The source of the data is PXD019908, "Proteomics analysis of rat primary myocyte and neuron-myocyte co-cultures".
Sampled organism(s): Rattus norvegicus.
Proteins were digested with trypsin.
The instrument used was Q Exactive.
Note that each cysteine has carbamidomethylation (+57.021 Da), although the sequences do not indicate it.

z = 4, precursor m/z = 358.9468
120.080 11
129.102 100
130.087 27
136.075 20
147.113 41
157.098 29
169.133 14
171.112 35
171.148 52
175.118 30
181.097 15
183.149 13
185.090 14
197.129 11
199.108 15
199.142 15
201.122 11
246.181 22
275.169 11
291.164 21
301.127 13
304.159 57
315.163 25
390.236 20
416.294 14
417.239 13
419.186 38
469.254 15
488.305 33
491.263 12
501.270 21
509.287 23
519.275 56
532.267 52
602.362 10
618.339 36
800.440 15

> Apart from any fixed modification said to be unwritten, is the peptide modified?
None.

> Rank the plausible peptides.
TPTPVHYKPHGAK, 0.99

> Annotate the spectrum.
129.102 is y1-H2O | 130.087 is y1-NH3 | 136.075 is immonium Y | 147.113 is y1 | 171.112 is a2 | 181.097 is b2-H2O | 199.108 is b2 | 201.122 is y2-NH3 | 275.169 is y3 | 469.254 is y8++ | 509.287 is y5 | 800.440 is y7

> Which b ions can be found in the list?
b2.

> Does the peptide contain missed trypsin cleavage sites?
Missed sites: 0.